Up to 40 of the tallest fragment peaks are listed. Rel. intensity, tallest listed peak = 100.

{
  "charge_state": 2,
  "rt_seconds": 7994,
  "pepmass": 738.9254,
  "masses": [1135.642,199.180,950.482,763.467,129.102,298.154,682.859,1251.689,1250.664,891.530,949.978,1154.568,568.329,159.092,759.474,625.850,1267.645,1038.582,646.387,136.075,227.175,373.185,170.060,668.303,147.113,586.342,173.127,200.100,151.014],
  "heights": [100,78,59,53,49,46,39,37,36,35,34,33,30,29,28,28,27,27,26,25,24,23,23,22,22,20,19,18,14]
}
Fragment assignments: 129.102 (y1-H2O), 136.075 (Y immonium), 147.113 (y1), 199.180 (a2), 227.175 (b2), 373.185 (PFQ internal), 568.329 (y9^2+), 625.850 (y10^2+), 763.467 (y6), 891.530 (y7), 1038.582 (y8), 1135.642 (y9), 1250.664 (y10)
Best match: ILDPFQYQLVIK
Match confidence: 99%
PTMs: none; Monoisotopic mass: 1475.8388 Da; Share of listed intensity explained: 53%; Backbone bonds with an ion: 6 of 11; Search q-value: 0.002; Protein match: Cytochrome P450 7B1 (CYP7B1, O75881); Position in protein: 93-104; Organism: Homo sapiens; Measured neutral mass: 1475.836 Da; Specificity: one end was not made by the enzyme; Stretches of unproven order: Y7-I11

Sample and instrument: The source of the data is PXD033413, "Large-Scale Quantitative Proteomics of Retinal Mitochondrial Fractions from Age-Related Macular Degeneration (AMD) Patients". Sample origin: Homo sapiens. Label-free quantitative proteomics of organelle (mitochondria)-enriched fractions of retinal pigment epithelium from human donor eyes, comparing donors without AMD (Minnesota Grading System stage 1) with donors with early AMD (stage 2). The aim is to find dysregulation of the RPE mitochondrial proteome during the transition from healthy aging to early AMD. Experimental condition: material: retinal pigment epithelium, organelle-enriched fraction; clinical group: no AMD (Minnesota Grading System stage 1). Protein digestion was performed with trypsin. For these measurements the instrument was Orbitrap Fusion Lumos.